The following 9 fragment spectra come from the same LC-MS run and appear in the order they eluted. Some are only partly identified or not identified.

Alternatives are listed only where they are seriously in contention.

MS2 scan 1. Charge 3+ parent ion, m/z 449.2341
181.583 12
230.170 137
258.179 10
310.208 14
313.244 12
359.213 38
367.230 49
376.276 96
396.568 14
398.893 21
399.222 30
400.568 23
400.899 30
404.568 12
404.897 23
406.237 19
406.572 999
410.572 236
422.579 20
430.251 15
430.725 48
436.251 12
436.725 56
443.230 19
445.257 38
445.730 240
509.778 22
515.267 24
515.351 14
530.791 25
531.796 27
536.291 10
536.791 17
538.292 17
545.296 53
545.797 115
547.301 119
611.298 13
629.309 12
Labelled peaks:
376.276,y1+
310.208,y3++
367.230,y4++
359.213,b1+
515.351,y2-NH3+
258.179,y2-NH3++
445.257,y6-H3PO4++
515.267,b3-H3PO4+
629.309,b4-H3PO4+
436.725,b6-H3PO4++
443.230,precursor-H2O+++
230.170,cleaved tag
Putative IDs:
  [TMT6plex]-ES[Phospho]SNSRK[TMT6plex] [possible]
  [TMT6plex]-ESS[Phospho]NSRK[TMT6plex] [possible]

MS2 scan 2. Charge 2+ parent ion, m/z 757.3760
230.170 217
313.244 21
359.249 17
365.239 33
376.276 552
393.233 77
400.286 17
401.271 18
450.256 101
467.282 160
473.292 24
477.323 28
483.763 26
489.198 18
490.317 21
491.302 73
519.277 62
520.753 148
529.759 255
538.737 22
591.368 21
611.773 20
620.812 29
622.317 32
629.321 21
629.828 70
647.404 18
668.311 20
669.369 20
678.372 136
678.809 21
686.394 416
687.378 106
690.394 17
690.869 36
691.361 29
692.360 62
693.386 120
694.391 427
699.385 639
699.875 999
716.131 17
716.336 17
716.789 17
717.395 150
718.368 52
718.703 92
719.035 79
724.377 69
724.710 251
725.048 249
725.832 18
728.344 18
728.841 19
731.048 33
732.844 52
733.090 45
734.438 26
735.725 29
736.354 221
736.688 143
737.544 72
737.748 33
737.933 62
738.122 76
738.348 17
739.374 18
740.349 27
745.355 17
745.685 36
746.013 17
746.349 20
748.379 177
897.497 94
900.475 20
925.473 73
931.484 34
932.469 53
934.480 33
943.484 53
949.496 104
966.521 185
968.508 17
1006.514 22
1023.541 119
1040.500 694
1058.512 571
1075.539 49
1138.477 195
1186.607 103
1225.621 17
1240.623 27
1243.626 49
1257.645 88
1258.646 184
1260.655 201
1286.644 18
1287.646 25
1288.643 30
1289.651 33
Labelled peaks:
376.276,y1+
491.302,y2+
647.404,y3+
734.438,y4+
897.497,y5+
393.233,b1+
450.256,b2+
1138.477,b7+
359.249,y1-NH3+
473.292,y2-H2O+
966.521,y6-H3PO4+
483.763,y6-H3PO4++
1023.541,y7-H3PO4+
519.277,b3-H3PO4+
925.473,b6-H3PO4+
1040.500,b7-H3PO4+
520.753,b7-H3PO4++
365.239,a1+
230.170,cleaved tag
Putative IDs:
  [TMT6plex]-YGS[Phospho]YSRDK[TMT6plex] [confident]
Modified residues: a TMT 6/10/11-plex tag on the N-terminus, phosphorylation on S3 and a TMT 6/10/11-plex tag on K8 | Explained intensity: 26%

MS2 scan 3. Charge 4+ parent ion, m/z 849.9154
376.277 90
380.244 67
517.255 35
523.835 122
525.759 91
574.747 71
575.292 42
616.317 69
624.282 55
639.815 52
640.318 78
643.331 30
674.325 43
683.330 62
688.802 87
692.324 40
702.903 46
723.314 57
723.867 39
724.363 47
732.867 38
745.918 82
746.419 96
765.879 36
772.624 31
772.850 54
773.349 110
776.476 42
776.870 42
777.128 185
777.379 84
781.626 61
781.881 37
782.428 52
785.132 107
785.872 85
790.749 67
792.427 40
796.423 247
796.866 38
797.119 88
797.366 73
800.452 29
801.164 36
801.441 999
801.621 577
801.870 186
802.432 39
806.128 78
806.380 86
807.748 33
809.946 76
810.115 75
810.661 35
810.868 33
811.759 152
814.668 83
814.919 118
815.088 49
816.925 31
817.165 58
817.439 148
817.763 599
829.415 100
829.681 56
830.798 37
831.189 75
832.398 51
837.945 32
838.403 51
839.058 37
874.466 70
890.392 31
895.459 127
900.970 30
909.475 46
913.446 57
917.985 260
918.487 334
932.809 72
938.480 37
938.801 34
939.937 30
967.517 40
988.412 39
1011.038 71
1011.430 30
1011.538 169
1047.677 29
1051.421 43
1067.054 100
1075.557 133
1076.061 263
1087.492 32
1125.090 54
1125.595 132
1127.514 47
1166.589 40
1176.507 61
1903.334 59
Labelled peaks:
376.277,y1+
523.835,y5++
745.918,y9++
809.946,y10++
874.466,y11++
917.985,y12++
967.517,y13++
1011.038,y14++
1075.557,y15++
1125.090,y16++
1011.430,b7+
574.747,b8++
624.282,b9++
688.802,b10++
909.475,y12-NH3++
616.317,b4-H3PO4+
913.446,b7-H3PO4+
525.759,b8-H3PO4++
575.292,b9-H3PO4++
639.815,b10-H3PO4++
683.330,b11-H3PO4++
723.314,b11-H2O++
732.867,b12-H3PO4++
772.850,b12-H2O++
640.318,b10-H3PO4++ 13C
746.419,y9++ 13C
918.487,y12++ 13C
1011.538,y14++ 13C
1076.061,y15++ 13C
1125.595,y16++ 13C
Putative IDs:
  [TMT6plex]-STS[Phospho]EPAEHVESVSEQSNNEPSEK[TMT6plex]K[TMT6plex] [likely]
  [TMT6plex]-ST[Phospho]SEPAEHVESVSEQSNNEPSEK[TMT6plex]K[TMT6plex] [unlikely]
  [TMT6plex]-S[Phospho]TSEPAEHVESVSEQSNNEPSEK[TMT6plex]K[TMT6plex] [unlikely]

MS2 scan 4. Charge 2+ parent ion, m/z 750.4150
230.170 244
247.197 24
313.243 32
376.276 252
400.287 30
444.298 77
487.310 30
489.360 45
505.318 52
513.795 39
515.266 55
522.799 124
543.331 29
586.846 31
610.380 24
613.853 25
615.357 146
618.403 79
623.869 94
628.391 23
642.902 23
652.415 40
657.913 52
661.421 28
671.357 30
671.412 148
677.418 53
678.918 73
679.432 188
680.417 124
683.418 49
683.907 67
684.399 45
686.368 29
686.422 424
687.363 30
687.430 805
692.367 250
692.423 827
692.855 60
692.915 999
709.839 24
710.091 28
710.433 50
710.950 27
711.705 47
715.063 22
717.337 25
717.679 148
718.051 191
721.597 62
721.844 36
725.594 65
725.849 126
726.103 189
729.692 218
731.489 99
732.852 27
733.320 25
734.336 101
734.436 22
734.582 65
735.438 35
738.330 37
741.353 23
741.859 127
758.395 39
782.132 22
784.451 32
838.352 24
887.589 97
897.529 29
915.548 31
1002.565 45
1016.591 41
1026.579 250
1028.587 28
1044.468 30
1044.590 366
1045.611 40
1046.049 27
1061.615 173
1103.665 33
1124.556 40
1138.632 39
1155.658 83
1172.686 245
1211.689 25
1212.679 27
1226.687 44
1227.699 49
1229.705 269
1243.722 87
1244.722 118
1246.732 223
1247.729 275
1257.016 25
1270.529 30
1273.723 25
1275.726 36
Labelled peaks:
376.276,y1+
505.318,y2+
618.403,y3+
731.489,y4+
887.589,y5+
444.298,y5++
1103.665,y7+
1124.556,b7+
487.310,y2-H2O+
543.331,y7-H2O++
515.266,b3-H3PO4+
784.451,b5-H3PO4+
897.529,b6-H3PO4+
1026.579,b7-H3PO4+
513.795,b7-H3PO4++
230.170,cleaved tag
Putative IDs:
  [TMT6plex]-S[Phospho]SERLIEK[TMT6plex] [possible]
  [TMT6plex]-SS[Phospho]ERLIEK[TMT6plex] [possible]

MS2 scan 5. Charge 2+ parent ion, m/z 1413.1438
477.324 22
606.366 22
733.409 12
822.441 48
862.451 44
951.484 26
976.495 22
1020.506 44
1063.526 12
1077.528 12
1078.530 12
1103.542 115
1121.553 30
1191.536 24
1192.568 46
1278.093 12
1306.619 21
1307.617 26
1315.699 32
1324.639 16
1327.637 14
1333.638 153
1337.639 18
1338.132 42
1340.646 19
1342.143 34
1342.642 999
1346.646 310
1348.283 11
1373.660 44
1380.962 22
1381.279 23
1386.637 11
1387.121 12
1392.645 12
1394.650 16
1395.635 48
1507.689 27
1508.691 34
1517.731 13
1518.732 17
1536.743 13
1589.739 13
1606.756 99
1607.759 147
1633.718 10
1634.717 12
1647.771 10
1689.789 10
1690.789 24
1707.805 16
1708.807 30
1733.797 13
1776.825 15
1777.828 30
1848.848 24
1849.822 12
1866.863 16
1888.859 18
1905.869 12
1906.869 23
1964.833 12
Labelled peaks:
477.324,y2+
606.366,y3+
822.441,y5+
951.484,y6+
1633.718,y12+
733.409,b5+
862.451,b6+
976.495,b7+
1063.526,b8+
1192.568,b9+
1306.619,b10+
1507.689,b12+
1606.756,b13+
1707.805,b14+
1020.506,y7-H3PO4+
1121.553,y8-H3PO4+
1589.739,b13-NH3+
1689.789,b14-H2O+
1690.789,b14-NH3+
1776.825,b15-H3PO4+
1905.869,b16-H3PO4+
1307.617,b10+ 13C
1508.691,b12+ 13C
1607.759,b13+ 13C
1634.717,y12+ 13C
1708.807,b14+ 13C
1777.828,b15-H3PO4+ 13C
1906.869,b16-H3PO4+ 13C
Putative IDs:
  [TMT6plex]-VSGPYENSENSNVTS[Phospho]ESEETK[TMT6plex] [confident]
Modified residues: a TMT 6/10/11-plex tag on the N-terminus, phosphorylation on S15 and a TMT 6/10/11-plex tag on K21 | Explained intensity: 29%

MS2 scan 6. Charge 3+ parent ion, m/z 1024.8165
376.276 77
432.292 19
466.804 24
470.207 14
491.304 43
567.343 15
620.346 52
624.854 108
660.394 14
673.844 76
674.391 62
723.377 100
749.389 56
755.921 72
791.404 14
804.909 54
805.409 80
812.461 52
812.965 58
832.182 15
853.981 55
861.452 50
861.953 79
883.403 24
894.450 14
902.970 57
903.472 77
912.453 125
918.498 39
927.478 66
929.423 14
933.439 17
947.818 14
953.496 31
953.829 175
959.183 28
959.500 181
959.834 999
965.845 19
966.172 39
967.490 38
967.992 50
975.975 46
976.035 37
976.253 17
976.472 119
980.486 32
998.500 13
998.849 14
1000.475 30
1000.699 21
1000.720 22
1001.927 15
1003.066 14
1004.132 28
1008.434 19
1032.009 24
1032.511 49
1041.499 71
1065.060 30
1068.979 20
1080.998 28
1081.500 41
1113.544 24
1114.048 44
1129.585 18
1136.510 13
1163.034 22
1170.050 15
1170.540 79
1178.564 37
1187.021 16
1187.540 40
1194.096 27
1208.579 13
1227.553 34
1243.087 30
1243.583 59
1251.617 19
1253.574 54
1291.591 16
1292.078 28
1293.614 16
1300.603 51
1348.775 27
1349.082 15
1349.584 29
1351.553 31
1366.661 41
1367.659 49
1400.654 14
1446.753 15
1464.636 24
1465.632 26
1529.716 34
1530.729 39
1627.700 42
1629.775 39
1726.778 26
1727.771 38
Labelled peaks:
376.276,y1+
491.304,y2+
620.346,y3+
749.389,y4+
912.453,y5+
1041.499,y6+
1170.540,y7+
1351.553,y8+
1464.636,y9+
1627.700,y10+
1726.778,y11+
432.292,b3++
673.844,b7++
723.377,b8++
804.909,b9++
861.452,b10++
1080.998,b13++
1349.082,b17++
894.450,y5-H2O+
1253.574,y8-H3PO4+
1366.661,y9-H3PO4+
1529.716,y10-H3PO4+
466.804,b4-H3PO4++
567.343,b6-H3PO4++
624.854,b7-H3PO4++
674.391,b8-H3PO4++
755.921,b9-H3PO4++
812.461,b10-H3PO4++
902.970,b11-H3PO4++
967.490,b12-H3PO4++
1032.009,b13-H3PO4++
1113.544,b14-H3PO4++
805.409,b9++ 13C
812.965,b10-H3PO4++ 13C
861.953,b10++ 13C
903.472,b11-H3PO4++ 13C
967.992,b12-H3PO4++ 13C
1032.511,b13-H3PO4++ 13C
1081.500,b13++ 13C
1114.048,b14-H3PO4++ 13C
1349.584,b17++ 13C
1367.659,y9-H3PO4+ 13C
1465.632,y9+ 13C
1530.729,y10-H3PO4+ 13C
1727.771,y11+ 13C
Putative IDs:
  [TMT6plex]-K[TMT6plex]IYS[Phospho]SNDVYLT[Phospho]EEYEEDK[TMT6plex] [probable]
  [TMT6plex]-K[TMT6plex]IYSS[Phospho]NDVYLT[Phospho]EEYEEDK[TMT6plex] [unlikely]
Modified residues: a TMT 6/10/11-plex tag on the N-terminus, a TMT 6/10/11-plex tag on K1, phosphorylation on S4, phosphorylation on T11 and a TMT 6/10/11-plex tag on K18 | Explained intensity: 45%

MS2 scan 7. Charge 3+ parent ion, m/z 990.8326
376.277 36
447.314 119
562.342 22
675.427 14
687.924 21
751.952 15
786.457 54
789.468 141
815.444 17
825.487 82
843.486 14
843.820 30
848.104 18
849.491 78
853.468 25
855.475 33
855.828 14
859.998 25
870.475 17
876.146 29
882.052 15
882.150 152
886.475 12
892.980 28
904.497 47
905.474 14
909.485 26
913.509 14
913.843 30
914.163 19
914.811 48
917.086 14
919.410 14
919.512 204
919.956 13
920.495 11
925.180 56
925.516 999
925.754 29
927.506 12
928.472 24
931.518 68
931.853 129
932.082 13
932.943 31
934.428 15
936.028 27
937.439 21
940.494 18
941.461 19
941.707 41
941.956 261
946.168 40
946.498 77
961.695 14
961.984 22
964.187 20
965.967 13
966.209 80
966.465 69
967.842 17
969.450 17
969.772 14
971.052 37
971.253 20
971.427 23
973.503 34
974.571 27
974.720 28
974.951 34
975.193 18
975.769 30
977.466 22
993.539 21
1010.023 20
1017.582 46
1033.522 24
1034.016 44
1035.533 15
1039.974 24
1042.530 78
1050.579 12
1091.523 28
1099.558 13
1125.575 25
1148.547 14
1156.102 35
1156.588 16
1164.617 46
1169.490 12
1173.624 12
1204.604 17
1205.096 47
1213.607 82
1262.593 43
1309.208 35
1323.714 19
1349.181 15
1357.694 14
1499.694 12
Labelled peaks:
376.277,y1+
447.314,y2+
562.342,y3+
675.427,y4+
789.468,y5+
904.497,y6+
1017.582,y7+
687.924,y8++
751.952,y9++
825.487,y10++
914.811,y17+++
786.457,b5+
977.466,b12++
1034.016,b13++
1091.523,b14++
1148.547,b15++
1205.096,b16++
1262.593,b17++
859.998,y11-H3PO4++
855.475,b6-H3PO4+
928.472,b12-H3PO4++
1042.530,b14-H3PO4++
1099.558,b15-H3PO4++
1156.102,b16-H3PO4++
1213.607,b17-H3PO4++
Putative IDs:
  [Acetyl]-ADSIK[TMT6plex]S[Phospho]SNS[Phospho]FQK[TMT6plex]LDNIDAK[TMT6plex] [possible]
  [Acetyl]-ADSIK[TMT6plex]SS[Phospho]NS[Phospho]FQK[TMT6plex]LDNIDAK[TMT6plex] [unlikely]
  [Acetyl]-ADSIK[TMT6plex]S[Phospho]S[Phospho]NSFQK[TMT6plex]LDNIDAK[TMT6plex] [unlikely]

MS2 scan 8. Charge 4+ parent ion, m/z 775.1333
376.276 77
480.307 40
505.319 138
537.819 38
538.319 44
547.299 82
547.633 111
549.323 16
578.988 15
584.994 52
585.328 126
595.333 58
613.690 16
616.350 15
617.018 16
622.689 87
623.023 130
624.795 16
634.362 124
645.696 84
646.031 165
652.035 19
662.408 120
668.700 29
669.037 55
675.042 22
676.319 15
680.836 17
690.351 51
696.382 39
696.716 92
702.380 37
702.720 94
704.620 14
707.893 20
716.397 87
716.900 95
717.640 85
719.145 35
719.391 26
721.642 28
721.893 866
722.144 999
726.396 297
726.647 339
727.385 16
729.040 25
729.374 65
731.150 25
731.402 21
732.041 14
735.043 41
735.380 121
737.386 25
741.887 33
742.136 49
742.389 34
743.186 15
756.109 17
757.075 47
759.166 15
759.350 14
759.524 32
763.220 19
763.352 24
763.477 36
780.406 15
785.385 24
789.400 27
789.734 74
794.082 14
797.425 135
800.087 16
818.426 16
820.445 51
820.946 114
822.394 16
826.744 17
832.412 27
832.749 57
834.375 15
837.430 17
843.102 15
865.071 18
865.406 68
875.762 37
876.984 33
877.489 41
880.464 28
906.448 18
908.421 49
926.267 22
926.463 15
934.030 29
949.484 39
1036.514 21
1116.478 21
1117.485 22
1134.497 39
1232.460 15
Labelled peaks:
376.276,y1+
505.319,y2+
634.362,y3+
797.425,y4+
1232.460,y7+
480.307,b4++
537.819,b5++
595.333,b6++
716.397,b8++
820.445,b10++
547.299,b10+++
876.984,b11++
584.994,b11+++
622.689,b12+++
865.071,b17+++
616.350,y3-H2O+
780.406,y4-NH3+
880.464,y5-H2O+
1134.497,y7-H3PO4+
680.836,y9-H3PO4++
538.319,b5++ 13C
547.633,b10+++ 13C
623.023,b12+++ 13C
716.900,b8++ 13C
877.489,b11++ 13C
Putative IDs:
  [TMT6plex]-K[TMT6plex]RTDDDIEAHLLS[Phospho]S[Phospho]TYEEK[TMT6plex] [unlikely]
  [TMT6plex]-K[TMT6plex]RTDDDIEAHLLSS[Phospho]T[Phospho]YEEK[TMT6plex] [unlikely]
  [TMT6plex]-K[TMT6plex]RTDDDIEAHLLS[Phospho]ST[Phospho]YEEK[TMT6plex] [unlikely]

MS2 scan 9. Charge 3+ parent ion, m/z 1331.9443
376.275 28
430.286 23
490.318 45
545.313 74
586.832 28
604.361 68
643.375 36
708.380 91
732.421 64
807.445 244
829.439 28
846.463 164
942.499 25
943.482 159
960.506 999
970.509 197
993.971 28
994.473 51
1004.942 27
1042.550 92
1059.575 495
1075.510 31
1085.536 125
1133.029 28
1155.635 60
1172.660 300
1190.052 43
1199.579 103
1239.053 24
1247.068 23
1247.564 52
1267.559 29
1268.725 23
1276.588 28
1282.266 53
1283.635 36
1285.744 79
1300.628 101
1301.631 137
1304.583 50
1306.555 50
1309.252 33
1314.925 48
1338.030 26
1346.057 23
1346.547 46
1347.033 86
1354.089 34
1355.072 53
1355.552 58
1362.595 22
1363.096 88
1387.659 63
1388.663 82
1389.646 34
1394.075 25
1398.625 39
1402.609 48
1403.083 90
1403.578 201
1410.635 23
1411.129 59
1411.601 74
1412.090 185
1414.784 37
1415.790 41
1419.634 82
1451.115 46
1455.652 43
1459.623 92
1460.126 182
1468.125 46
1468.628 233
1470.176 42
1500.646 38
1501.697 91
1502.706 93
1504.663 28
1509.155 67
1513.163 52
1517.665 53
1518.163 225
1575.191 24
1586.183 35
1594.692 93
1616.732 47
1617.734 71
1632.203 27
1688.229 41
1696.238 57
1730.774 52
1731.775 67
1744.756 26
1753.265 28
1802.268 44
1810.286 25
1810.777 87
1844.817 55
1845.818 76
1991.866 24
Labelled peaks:
376.275,y1+
490.318,y2+
604.361,y3+
732.421,y4+
846.463,y5+
960.506,y6+
1059.575,y7+
1172.660,y8+
586.832,y8++
1285.744,y9+
643.375,y9++
1414.784,y10+
993.971,y14++
1075.510,y15++
1247.068,y18++
430.286,b2+
545.313,b3+
708.380,b4+
807.445,b5+
970.509,b6+
1085.536,b7+
1199.579,b8+
1300.628,b9+
1387.659,b10+
1501.697,b11+
1616.732,b12+
1730.774,b13+
1844.817,b14+
829.439,y5-NH3+
943.482,y6-NH3+
1042.550,y7-NH3+
1155.635,y8-NH3+
1268.725,y9-NH3+
994.473,y14++ 13C
1247.564,y18++ 13C
1301.631,b9+ 13C
1388.663,b10+ 13C
1415.790,y10+ 13C
1502.706,b11+ 13C
1617.734,b12+ 13C
1731.775,b13+ 13C
1845.818,b14+ 13C
Putative IDs:
  [TMT6plex]-SIDYVYDNTSNDNNYFT[Phospho]DEELLVNNQNNK[TMT6plex] [probable]
Modified residues: a TMT 6/10/11-plex tag on the N-terminus, phosphorylation on T17 and a TMT 6/10/11-plex tag on K29 | Explained intensity: 58%

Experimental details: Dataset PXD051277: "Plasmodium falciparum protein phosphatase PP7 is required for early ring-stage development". The sample was sourced from Plasmodium falciparum 3D7. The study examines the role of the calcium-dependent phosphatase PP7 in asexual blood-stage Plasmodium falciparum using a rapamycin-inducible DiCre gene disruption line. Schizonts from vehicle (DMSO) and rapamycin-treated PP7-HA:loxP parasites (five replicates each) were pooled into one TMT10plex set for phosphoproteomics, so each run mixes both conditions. Sample conditions: strain: 3D7 DiCre PP7-HA:loxP; material: schizonts (saponin-lysed parasite pellet); medium: RPMI 1640 with Albumax II in human erythrocytes; extract: SMOAC phosphopeptide enrichment, basic reversed-phase fractionation; tmt channels: vehicle (DMSO) vs rapamycin-induced PP7 disruption, 5 each; fraction: fraction 4. enzyme=trypsin. The instrument in this experiment was Orbitrap Eclipse; ions were fragmented by CID.